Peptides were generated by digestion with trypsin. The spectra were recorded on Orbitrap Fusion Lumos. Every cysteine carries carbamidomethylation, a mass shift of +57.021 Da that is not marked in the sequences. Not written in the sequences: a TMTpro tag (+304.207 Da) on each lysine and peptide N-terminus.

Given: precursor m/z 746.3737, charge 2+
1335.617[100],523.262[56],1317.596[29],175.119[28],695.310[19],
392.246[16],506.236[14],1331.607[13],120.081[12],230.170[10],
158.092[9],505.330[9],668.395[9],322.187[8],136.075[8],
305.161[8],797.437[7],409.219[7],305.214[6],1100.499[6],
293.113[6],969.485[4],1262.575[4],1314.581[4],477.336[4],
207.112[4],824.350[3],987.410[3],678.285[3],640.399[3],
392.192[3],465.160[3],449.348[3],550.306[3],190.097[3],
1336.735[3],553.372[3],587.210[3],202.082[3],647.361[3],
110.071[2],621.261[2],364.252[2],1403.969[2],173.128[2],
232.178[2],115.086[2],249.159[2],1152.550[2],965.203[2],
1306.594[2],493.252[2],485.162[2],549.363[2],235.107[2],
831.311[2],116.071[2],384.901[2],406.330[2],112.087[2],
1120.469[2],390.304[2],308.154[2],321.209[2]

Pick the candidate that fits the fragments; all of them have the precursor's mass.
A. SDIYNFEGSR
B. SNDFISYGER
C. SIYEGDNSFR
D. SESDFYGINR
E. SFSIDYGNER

Best fit: C
Matching the b and y ions to the spectrum gives 3 for A, 3 for B, 13 for C, 3 for D and 3 for E.

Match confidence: 0.99
Fragment ions:
imm(R-NH3): 112.09
imm(F): 120.08
imm(Y): 136.08
y1-NH3: 158.09
y1: 175.12
int(NS): 202.08
int(SF-CO): 207.11
int(SF): 235.11
int(YE): 293.11
y2-NH3: 305.16
intact tag: 305.21
y2: 322.19
a1: 364.25
y3-NH3: 392.19
b1: 392.25
y3: 409.22
int(YEGD): 465.16
a2: 477.34
b2: 505.33
y4-NH3: 506.24
y4: 523.26
y5-NH3: 621.26
a3: 640.40
b3: 668.40
y6-NH3: 678.29
y6: 695.31
b4: 797.44
y7: 824.35
b6: 969.49
y8: 987.41
y9: 1100.50
b8-H2O: 1152.55